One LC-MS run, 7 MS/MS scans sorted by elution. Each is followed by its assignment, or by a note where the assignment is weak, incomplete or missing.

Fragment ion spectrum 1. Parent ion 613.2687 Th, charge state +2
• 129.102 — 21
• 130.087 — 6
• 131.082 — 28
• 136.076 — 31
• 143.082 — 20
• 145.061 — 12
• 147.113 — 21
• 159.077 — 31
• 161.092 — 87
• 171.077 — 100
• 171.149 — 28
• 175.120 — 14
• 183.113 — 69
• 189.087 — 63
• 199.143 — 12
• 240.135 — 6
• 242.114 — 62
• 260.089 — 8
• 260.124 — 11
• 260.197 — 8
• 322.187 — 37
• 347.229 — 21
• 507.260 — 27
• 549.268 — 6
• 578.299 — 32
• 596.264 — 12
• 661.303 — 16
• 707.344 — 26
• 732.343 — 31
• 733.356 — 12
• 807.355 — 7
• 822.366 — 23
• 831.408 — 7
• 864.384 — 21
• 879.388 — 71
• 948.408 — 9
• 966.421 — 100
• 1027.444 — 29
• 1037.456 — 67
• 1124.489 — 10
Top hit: TSASGDEAC(cam)SLK, 90%
Assignments: 147.113 y1 +K | 260.197 y2 +L | 347.229 y3 +S | 507.260 y4 +C(cam) | 578.299 y5 +A | 707.344 y6 +E | 822.366 y7 +D | 879.388 y8 +G | 966.421 y9 +S | 1037.456 y10 +A | 1124.489 y11 +S | 189.087 b2 +TS | 260.124 b3 +A | 129.102 y1-H2O | 130.087 y1-NH3 | 948.408 y9-H2O | 171.077 b2-H2O | 242.114 b3-H2O | 161.092 a2 | 131.082 internal SA-CO | 145.061 internal SG | 159.077 internal SA | 260.089 internal SGD

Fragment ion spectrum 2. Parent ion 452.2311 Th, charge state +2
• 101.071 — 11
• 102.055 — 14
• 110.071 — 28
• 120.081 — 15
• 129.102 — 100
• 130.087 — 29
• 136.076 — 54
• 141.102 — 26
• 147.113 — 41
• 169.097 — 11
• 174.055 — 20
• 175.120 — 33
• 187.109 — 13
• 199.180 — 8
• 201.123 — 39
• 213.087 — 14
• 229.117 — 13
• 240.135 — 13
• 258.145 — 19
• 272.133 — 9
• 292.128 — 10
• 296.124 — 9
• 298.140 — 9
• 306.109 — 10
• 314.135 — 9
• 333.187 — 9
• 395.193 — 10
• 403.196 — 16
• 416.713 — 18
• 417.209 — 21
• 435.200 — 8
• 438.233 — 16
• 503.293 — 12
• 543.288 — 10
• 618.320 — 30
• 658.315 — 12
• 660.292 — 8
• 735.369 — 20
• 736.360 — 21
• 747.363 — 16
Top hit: APD(-h2o)TVYQK, 50%; alternatively APDT(-h2o)VYQK, 35%
Assignments, assuming the first: 147.113 y1 +K | 438.233 y3 +YQ | 735.369 y6 +D(-h2o)TV | 416.713 y7²⁺ +P | 169.097 b2 +AP | 129.102 y1-H2O | 130.087 y1-NH3 | 258.145 y2-NH3 | 141.102 a2 | 296.124 internal PD(-h2o)T | 298.140 internal D(-h2o)TV | 395.193 internal PD(-h2o)TV | 101.071 Q immonium | 136.076 Y immonium

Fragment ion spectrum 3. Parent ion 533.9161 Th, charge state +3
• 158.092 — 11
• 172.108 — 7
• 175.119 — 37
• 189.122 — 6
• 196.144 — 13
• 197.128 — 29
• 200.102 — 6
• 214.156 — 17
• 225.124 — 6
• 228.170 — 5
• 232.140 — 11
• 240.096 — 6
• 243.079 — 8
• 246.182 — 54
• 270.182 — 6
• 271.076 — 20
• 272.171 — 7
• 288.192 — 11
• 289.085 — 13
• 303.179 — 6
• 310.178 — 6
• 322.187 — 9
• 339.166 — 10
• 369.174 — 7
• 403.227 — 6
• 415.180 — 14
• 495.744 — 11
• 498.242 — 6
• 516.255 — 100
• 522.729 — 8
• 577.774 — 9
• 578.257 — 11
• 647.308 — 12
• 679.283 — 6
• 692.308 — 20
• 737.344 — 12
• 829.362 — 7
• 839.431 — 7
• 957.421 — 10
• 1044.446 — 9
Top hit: QINAQSGAHC(cam)ELDR isolated at M+1, 85%; alternatively something unlisted, 15%
Assignments: 175.119 y1 +R | 403.227 y3 +LD | 692.308 y5 +C(cam)E | 829.362 y6 +H | 415.180 y6²⁺ | 957.421 y8 +GA | 1044.446 y9 +S | 522.729 y9²⁺ | 158.092 y1-NH3 | 578.257 y10-NH3²⁺ | 225.124 b2-NH3 | 339.166 b3-NH3 | 214.156 a2

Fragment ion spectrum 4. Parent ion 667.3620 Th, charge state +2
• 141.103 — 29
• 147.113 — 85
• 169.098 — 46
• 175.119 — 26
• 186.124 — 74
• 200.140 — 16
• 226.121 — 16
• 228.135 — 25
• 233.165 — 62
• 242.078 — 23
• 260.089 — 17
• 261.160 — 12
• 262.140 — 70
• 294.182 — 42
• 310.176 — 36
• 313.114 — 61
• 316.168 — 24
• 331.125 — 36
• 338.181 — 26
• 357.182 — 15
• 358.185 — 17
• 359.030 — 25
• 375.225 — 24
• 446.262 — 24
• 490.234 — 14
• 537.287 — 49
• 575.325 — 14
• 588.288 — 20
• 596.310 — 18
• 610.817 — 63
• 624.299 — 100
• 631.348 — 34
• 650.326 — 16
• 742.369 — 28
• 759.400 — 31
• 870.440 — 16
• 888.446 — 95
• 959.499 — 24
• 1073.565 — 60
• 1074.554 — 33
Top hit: IFK(cam)EQGQALDK, 75%; alternatively something unlisted, 25%
Assignments: 147.113 y1 +K | 262.140 y2 +D | 375.225 y3 +L | 446.262 y4 +A | 631.348 y6 +GQ | 759.400 y7 +Q | 1073.565 y9 +K(cam)E | 537.287 y9²⁺ | 610.817 y10²⁺ +F | 261.160 b2 +IF | 575.325 b4 +K(cam)E | 888.446 b7 +QGQ | 959.499 b8 +A | 742.369 y7-NH3 | 870.440 b7-H2O | 233.165 a2

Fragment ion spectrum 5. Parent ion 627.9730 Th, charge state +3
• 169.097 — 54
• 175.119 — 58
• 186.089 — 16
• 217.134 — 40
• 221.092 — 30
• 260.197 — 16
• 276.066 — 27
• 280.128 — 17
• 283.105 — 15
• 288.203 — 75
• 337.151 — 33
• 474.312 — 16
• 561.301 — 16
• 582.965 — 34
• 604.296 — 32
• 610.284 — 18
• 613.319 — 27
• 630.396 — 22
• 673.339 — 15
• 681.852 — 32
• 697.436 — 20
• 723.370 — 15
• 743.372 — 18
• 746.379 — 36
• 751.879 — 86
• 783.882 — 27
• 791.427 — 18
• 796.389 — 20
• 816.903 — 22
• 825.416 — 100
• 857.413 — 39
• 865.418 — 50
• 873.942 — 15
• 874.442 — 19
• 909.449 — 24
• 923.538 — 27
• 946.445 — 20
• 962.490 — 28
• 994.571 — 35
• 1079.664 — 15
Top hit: APFGMHFK(cam)YGQSGEIR, 20%; alternatively APFGMH(cam)FKYGQSGEIR, 15%; alternatively something unlisted, 65%
Assignments, assuming the first: 175.119 y1 +R | 288.203 y2 +I | 561.301 y5 +SGE | 746.379 y7 +GQ | 909.449 y8 +Y | 783.882 y13²⁺ | 857.413 y14²⁺ +F | 604.296 y15³⁺ +P | 169.097 b2 +AP

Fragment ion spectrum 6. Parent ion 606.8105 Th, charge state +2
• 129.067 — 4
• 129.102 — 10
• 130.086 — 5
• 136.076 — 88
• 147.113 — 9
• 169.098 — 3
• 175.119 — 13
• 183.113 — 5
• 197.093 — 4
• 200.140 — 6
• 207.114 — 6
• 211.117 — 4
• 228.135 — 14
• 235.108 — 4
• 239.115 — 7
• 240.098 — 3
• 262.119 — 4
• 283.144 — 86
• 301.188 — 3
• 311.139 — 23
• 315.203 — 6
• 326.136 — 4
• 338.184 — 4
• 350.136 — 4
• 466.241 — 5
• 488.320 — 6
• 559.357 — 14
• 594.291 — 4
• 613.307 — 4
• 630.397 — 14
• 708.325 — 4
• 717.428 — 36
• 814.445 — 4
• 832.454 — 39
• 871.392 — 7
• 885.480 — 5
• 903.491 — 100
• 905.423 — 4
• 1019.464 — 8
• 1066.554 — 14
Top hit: INIYNFNGEK isolated at M+1, 80%; alternatively something unlisted, 20%
Assignments: 147.113 y1 +K | 594.291 y5 | 708.325 y6 +N | 871.392 y7 +Y | 228.135 b2 +IN | 129.102 y1-H2O | 130.086 y1-NH3 | 200.140 a2 | 136.076 Y immonium

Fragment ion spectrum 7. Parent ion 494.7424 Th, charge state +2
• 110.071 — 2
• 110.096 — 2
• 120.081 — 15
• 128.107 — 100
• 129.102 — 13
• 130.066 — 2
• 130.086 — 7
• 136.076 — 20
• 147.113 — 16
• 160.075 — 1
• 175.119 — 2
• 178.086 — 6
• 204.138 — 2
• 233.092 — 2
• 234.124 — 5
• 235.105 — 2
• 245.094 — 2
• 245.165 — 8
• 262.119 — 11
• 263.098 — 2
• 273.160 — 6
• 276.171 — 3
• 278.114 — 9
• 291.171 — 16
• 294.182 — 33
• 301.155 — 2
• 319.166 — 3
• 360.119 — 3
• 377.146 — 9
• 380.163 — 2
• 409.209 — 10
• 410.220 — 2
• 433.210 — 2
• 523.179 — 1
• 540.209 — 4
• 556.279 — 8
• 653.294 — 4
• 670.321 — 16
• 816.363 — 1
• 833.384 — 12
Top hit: (ac)-LYNFDFK, 85%; alternatively something unlisted, 15%
Assignments: 147.113 y1 +K | 294.182 y2 +F | 409.209 y3 +D | 556.279 y4 +F | 670.321 y5 +N | 833.384 y6 +Y | 319.166 b2 +(ac)-LY | 433.210 b3 +N | 129.102 y1-H2O | 130.086 y1-NH3 | 276.171 y2-H2O | 653.294 y5-NH3 | 816.363 y6-NH3 | 301.155 b2-H2O | 128.107 a1 | 291.171 a2 | 234.124 internal NF-CO | 262.119 internal NF | 278.114 internal YN | 377.146 internal NFD | 540.209 internal YNFD | 120.081 F immonium | 136.076 Y immonium

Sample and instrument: This one is from Bombyx mori. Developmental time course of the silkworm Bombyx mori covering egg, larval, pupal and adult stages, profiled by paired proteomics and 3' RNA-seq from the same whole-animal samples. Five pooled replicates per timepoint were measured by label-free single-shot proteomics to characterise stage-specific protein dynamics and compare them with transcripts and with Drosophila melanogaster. Sample details: material: whole animal; time: egg, freshly laid (white); stage: egg. The peptides result from digestion with trypsin. The spectra come from Orbitrap Exploris 480, and fragmentation was by HCD.